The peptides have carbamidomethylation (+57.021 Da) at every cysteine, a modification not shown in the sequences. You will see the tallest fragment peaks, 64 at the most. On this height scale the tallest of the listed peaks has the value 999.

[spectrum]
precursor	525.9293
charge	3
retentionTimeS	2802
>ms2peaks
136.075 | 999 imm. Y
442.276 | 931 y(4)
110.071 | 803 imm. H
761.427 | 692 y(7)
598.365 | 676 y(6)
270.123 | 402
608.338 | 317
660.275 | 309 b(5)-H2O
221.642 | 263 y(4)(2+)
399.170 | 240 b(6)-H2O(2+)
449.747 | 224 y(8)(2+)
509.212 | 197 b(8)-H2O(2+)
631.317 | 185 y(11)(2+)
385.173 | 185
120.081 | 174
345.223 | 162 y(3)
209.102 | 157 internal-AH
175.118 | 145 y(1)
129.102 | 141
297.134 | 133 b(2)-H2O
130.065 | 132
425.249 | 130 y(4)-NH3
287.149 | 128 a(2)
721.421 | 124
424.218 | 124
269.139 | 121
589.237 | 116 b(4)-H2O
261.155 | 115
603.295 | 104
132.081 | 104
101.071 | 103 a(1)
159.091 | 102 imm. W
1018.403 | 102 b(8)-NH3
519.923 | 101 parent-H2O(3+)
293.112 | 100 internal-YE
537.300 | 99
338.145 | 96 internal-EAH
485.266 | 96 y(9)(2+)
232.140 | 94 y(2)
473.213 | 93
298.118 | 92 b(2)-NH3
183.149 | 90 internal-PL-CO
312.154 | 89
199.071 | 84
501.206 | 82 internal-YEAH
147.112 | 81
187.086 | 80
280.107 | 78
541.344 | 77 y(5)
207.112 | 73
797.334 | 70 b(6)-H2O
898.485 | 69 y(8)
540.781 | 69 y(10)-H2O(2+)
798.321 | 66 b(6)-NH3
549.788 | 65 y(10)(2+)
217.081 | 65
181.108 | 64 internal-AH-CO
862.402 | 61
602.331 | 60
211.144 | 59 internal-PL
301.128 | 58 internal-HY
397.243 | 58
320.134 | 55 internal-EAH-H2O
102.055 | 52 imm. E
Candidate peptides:
1. QWYEAHYGVPLGR 99%
Monoisotopic mass: 1574.7630 Da; Explained intensity: 74%; Precursor neutral mass: 1574.766 Da; Order not fixed by the main ion series: Q1-W2

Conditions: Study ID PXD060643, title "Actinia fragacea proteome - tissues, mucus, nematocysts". Sampled organism(s): Actinia fragacea. Experimental condition: material: nematocysts; extract: SDT buffer protein extract, trypsin digest. Peptides were generated by digestion with trypsin. These spectra were measured on Q Exactive HF.